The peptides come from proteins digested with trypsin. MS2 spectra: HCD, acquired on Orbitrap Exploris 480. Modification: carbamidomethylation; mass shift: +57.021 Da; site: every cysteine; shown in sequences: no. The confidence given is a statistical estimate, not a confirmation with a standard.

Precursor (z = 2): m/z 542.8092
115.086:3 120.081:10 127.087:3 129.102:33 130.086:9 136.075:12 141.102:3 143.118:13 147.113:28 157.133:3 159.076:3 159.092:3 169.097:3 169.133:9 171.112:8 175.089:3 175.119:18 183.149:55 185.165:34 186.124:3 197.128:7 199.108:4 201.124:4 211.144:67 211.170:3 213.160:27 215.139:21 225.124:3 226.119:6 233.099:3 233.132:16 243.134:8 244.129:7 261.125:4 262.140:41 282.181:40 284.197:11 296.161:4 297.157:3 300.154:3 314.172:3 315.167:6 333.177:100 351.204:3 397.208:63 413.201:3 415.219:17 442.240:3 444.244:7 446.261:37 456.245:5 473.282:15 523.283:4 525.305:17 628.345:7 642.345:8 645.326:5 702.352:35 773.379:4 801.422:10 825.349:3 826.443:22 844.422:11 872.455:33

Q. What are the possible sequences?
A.
#1 IVAVGGDGGAIR [0.99]

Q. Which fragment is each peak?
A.
- y1, 175.119
- y5, 473.282
- y7, 645.326
- y8, 702.352
- y9, 801.422
- y10, 872.455
- b2, 213.160
- b3, 284.197
- a2, 185.165
Probable co-eluting peptide: ELAMTPPAEK (2+), giving y1 147.113, b2 243.134, b3 314.172, y4 444.244, y6 642.345, y8 844.422